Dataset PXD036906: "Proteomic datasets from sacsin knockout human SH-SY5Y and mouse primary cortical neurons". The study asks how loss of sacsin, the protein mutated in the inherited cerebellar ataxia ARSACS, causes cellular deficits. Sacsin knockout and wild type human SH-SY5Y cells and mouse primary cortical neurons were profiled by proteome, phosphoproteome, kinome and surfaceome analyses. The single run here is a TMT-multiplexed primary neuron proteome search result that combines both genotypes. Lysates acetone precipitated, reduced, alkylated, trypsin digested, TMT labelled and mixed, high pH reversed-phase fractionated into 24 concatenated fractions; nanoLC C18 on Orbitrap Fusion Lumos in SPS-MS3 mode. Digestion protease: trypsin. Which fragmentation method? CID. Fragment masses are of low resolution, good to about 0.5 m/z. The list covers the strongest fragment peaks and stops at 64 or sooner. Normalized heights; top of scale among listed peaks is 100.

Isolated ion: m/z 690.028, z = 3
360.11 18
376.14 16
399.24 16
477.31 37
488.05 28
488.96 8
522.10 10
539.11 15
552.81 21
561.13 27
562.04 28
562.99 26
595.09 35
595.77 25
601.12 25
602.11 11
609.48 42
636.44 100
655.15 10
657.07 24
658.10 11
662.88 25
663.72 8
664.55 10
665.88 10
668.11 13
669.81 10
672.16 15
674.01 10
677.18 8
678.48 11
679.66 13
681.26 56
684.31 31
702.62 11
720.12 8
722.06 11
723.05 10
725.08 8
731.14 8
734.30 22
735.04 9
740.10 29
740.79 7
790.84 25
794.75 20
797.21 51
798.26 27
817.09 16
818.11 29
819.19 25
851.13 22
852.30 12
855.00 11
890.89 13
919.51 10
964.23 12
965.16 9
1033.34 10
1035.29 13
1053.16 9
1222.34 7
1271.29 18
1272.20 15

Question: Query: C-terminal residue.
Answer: Arginine, i.e. R.

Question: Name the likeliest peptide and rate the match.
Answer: [+229.1629]-YESLELC[+47.9847]RPVLQQGR (fairly high, 90%)

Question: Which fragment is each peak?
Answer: 360.11 is y3, 399.24 is y7 2+, 477.31 is y8 2+, 488.05 is y4, 488.96 is y4 isotope, 522.10 is b2, 552.81 is y9 2+, 601.12 is y5, 602.11 is y5 isotope, 609.48 is y10 2+, 636.44 is b8 2+, 674.01 is y11 2+, 722.06 is b4, 725.08 is b10-H2O 2+, 734.30 is b10 2+, 790.84 is b11 2+, 797.21 is y7, 798.26 is y7 isotope, 851.13 is b5, 852.30 is b5 isotope, 855.00 is b12 2+, 964.23 is b6, 965.16 is b6 isotope, 1271.29 is b8, 1272.20 is b8 isotope

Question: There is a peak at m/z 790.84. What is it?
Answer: m/z 790.84 = b11 2+; the first 11 residues (YESLELCRPVL), charge 2+.

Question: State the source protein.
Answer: Clathrin heavy chain 1 (Cltc, Q68FD5), residues 430 to 444 (not unique: other genes encoding it, 1).

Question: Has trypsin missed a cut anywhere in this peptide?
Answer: No site was missed.